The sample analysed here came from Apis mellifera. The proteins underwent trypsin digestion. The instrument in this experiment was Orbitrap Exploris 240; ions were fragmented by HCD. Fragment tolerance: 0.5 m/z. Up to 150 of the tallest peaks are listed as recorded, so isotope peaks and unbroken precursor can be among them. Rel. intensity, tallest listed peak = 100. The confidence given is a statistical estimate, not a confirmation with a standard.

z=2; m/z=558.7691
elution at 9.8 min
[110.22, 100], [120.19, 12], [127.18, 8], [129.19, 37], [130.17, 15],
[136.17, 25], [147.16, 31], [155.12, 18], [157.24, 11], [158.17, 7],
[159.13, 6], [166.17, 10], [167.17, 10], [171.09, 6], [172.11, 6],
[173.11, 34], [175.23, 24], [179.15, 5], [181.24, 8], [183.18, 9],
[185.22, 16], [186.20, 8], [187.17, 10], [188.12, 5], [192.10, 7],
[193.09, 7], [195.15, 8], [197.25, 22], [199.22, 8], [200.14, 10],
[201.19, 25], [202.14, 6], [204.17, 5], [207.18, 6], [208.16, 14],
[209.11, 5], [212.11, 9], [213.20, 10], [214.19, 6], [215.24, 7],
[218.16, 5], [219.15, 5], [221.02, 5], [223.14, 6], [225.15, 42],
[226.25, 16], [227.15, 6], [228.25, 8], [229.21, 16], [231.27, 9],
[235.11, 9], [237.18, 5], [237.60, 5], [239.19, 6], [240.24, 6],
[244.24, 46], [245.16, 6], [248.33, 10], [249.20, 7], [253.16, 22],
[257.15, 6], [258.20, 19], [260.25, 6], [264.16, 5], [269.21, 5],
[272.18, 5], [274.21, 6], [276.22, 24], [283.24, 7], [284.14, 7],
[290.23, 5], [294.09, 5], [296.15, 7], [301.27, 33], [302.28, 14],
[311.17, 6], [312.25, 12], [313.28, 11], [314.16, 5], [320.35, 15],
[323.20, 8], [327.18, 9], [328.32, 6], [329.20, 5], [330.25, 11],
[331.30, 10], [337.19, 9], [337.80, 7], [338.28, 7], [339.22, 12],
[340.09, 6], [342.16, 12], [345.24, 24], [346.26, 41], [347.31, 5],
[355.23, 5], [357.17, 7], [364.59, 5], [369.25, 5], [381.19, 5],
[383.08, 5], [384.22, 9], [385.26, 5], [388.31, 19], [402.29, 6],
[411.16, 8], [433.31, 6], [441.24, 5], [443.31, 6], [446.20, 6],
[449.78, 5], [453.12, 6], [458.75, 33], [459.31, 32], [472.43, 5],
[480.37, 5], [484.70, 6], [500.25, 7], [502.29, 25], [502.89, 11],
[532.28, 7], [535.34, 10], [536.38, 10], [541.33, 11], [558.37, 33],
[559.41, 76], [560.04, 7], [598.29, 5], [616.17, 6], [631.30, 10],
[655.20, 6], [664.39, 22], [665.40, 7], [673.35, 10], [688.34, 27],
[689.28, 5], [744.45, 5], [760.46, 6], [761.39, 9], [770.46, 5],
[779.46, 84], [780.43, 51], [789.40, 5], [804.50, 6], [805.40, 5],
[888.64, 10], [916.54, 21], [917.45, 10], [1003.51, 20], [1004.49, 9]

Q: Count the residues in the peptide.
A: 10 amino acid residues.

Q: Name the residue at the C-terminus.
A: Lysine, K.

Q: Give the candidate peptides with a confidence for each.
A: ISHDEFSGPK - 0.99

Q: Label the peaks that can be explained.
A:
mz,ion
147.16,y1
244.24,y2
301.27,y3
388.31,y4
535.34,y5
664.39,y6
779.46,y7
916.54,y8
458.75,y8++
1003.51,y9
502.29,y9++
201.19,b2
129.19,y1-H2O
283.24,y3-H2O
761.39,y7-H2O
183.18,b2-H2O
173.11,a2
110.22,H immonium
120.19,F immonium
665.40,y6 13C
780.43,y7 13C
917.45,y8 13C
1004.49,y9 13C

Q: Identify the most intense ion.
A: That's H immonium at m/z 110.22, in other words the immonium ion of histidine.

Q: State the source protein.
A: peptidylprolyl isomerase (LOC413785, A0A7M7L612), residues 223 to 232.

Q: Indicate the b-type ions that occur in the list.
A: b2.